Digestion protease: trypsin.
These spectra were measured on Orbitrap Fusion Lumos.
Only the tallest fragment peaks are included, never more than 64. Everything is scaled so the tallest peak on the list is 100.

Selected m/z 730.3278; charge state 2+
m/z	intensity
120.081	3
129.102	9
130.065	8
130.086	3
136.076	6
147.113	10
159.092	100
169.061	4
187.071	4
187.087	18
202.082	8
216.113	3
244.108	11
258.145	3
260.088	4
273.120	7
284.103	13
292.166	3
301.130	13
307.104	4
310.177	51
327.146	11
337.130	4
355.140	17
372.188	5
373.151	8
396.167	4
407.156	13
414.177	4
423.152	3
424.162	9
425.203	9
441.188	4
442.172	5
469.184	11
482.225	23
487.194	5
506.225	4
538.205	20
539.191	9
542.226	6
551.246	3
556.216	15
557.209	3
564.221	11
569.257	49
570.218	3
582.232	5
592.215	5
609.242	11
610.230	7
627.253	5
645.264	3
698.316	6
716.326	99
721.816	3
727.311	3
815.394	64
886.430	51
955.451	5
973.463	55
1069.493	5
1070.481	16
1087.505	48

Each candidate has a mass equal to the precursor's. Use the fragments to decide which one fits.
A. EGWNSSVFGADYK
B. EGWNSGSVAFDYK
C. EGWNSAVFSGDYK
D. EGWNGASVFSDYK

Option: C; peptide: EGWNSAVFSGDYK. In terms of matched b and y ions, the counts are 9 for A, 9 for B, 14 for C and 8 for D.

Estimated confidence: firm
Peak annotations:
m/z 147.113: y1
m/z 310.177: y2
m/z 425.203: y3
m/z 482.225: y4
m/z 569.257: y5
m/z 716.326: y6
m/z 815.394: y7
m/z 886.430: y8
m/z 973.463: y9
m/z 1087.505: y10
m/z 187.071: b2
m/z 373.151: b3
m/z 487.194: b4
m/z 645.264: b6
m/z 129.102: y1-18
m/z 130.086: y1-17
m/z 292.166: y2-18
m/z 551.246: y5-18
m/z 698.316: y6-18
m/z 955.451: y9-18
m/z 1069.493: y10-18
m/z 1070.481: y10-17
m/z 169.061: b2-18
m/z 355.140: b3-18
m/z 469.184: b4-18
m/z 556.216: b5-18
m/z 627.253: b6-18
m/z 727.311: b7-17
m/z 721.816: prec-17^2
m/z 202.082: internal NS
m/z 216.113: internal GW-28
m/z 244.108: internal GW
m/z 258.145: internal SAV
m/z 260.088: internal SGD
m/z 273.120: internal NSA
m/z 301.130: internal WN
m/z 372.188: internal NSAV
m/z 407.156: internal FSGD
m/z 423.152: internal SGDY
m/z 120.081: Imm-F
m/z 136.076: Imm-Y
m/z 159.092: Imm-W